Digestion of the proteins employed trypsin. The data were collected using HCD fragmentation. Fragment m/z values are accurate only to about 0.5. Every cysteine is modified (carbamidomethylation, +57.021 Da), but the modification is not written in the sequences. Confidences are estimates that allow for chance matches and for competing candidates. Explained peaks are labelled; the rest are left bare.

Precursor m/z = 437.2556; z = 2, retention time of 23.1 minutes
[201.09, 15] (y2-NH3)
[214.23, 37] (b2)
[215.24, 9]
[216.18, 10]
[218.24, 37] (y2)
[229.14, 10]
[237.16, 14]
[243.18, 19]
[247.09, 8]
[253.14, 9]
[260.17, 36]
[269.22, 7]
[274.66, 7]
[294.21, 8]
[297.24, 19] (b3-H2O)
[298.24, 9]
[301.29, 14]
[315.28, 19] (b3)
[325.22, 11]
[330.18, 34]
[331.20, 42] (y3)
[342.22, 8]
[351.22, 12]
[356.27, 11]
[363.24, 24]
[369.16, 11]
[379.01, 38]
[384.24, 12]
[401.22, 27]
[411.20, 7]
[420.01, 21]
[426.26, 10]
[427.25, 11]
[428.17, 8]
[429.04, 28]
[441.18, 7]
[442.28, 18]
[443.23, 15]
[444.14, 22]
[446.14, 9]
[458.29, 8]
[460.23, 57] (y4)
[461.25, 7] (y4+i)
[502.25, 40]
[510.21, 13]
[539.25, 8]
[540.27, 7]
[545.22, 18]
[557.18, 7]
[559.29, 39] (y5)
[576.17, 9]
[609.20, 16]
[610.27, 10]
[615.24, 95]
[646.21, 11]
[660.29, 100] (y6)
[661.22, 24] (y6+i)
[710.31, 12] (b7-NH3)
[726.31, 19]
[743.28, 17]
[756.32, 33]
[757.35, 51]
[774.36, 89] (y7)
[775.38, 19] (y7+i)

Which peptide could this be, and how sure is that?
VNTVEIAK, probability 99%

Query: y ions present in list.
y2, y3, y4, y5, y6 and y7.